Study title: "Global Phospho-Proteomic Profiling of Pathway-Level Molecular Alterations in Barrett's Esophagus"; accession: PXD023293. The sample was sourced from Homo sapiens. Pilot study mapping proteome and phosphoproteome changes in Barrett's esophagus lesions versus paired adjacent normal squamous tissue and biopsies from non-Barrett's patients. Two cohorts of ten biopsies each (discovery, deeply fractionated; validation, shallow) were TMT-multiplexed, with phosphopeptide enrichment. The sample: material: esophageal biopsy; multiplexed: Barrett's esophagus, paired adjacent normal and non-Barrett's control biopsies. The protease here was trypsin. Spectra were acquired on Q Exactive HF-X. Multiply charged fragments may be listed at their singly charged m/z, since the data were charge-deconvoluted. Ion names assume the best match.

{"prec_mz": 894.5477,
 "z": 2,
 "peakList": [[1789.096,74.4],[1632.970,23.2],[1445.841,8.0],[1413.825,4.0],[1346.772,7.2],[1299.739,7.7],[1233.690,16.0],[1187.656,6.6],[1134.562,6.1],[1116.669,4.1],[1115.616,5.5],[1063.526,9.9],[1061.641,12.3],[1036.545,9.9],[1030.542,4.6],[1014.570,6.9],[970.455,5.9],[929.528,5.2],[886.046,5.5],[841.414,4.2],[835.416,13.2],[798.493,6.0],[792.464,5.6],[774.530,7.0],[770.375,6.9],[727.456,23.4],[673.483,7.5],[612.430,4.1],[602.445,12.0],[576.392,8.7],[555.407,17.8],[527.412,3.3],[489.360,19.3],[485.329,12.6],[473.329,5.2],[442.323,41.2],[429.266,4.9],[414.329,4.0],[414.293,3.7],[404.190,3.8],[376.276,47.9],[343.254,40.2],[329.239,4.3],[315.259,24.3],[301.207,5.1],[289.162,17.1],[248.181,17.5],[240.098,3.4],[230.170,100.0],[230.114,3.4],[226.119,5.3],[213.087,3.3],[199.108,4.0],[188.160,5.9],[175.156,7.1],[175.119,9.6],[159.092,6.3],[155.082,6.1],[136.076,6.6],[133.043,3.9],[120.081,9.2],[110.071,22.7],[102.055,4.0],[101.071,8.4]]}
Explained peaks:
376.28,y1
489.36,y2
602.45,y3
673.48,y4
774.53,y5
1061.64,y8
1233.69,y10
1346.77,y11
1445.84,y12
343.25,b1
442.32,b2
555.41,b3
612.43,b4
727.46,b5
798.49,b6
1014.57,b8
1115.62,b9
1299.74,b11
315.26,a1
414.33,a2
527.41,a3
102.06,imm. E
230.17,cleaved tag
Possible sequences:
  [+229.1629]-IVIGDASETALLK[+229.1629] | 99%
Modifications: a TMT 6/10/11-plex tag on the N-terminus and a TMT 6/10/11-plex tag on K13; Molecular formula: C75[13C]8H144N16[15N]2O24; Monoisotopic mass: 1787.0810 Da; Intensity explained: 53%; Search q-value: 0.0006; Taxon: Homo sapiens; Observed mass: 1787.081 Da; Order not shown by the fragments: S7-E8